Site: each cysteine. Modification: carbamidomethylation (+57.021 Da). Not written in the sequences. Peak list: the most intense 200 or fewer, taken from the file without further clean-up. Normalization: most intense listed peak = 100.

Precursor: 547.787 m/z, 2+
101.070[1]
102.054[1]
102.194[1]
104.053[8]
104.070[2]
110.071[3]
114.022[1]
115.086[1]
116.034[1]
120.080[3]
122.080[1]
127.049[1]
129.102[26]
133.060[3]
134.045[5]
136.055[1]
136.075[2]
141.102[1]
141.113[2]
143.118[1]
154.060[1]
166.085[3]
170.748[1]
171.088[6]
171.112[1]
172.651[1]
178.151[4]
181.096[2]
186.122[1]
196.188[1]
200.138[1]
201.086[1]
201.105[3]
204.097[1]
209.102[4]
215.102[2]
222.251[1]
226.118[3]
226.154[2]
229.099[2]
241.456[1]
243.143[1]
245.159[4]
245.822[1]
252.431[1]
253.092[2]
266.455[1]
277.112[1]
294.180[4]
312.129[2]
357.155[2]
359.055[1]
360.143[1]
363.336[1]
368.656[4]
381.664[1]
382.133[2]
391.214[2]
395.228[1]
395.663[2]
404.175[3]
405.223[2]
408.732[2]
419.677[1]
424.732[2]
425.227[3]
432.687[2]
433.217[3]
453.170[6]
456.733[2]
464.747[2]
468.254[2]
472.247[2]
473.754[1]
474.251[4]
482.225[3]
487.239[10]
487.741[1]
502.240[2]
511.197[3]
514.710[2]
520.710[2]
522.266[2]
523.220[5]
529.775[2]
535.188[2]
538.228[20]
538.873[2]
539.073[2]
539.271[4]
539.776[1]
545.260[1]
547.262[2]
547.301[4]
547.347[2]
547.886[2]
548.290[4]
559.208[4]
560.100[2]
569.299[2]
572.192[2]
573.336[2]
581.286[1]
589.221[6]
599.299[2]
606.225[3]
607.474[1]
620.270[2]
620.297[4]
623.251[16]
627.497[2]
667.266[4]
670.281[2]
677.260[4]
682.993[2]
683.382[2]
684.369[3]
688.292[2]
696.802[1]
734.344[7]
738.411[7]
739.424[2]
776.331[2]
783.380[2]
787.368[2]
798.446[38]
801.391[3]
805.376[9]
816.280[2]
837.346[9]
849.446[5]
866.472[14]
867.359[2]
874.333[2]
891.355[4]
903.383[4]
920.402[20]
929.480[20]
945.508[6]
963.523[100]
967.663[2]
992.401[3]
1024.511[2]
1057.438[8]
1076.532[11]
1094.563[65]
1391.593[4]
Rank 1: MPQNKTTKF
Match confidence: 99%
Not ruled out: nothing close
Modified residues: none; Chemical formula: C48H79N13O14S; Monoisotopic mass: 1093.5590 Da; Matched intensity: 40%; Bonds covered: 7 of 8; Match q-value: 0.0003; Order not fixed by the main ion series: N4-K5
Marked peaks: 166.085 is y1 +F, 294.180 is y2 +K, 395.228 is y3 +T, 738.411 is y6 +NKT, 866.472 is y7 +Q, 963.523 is y8 +P, 229.099 is b2 +MP, 357.155 is b3 +Q, 599.299 is b5 +NK, 801.391 is b7 +TT, 929.480 is b8 +K, 849.446 is y7-NH3, 424.732 is y7-H2O++, 425.227 is y7-NH3++, 945.508 is y8-H2O, 473.754 is y8-NH3++, 581.286 is b5-H2O, 783.380 is b7-H2O, 456.733 is b8-NH3++, 201.105 is a2, 539.271 is precursor-NH3++, 1094.563 is precursor, 468.254 is int. PQNK, 472.247 is int. QNKT, 569.299 is int. PQNKT, 101.070 is immonium Q, 104.053 is immonium M, 120.080 is immonium F, 539.776 is precursor-NH3++ isotope

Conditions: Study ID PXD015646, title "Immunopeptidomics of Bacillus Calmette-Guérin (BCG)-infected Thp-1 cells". Recorded for this sample: organism: Homo sapiens infected with Mycobacterium bovis BCG; strain: THP-1; material: macrophage-like cells (PMA-differentiated); treatment: infection with BCG-GFP; extract: HLA class I-bound peptides (W6/32 immunoprecipitation); fraction: pooled odd HPLC fractions. Keep in mind that nobody digested this sample with a protease before measuring it. Recorded on Orbitrap Fusion Lumos.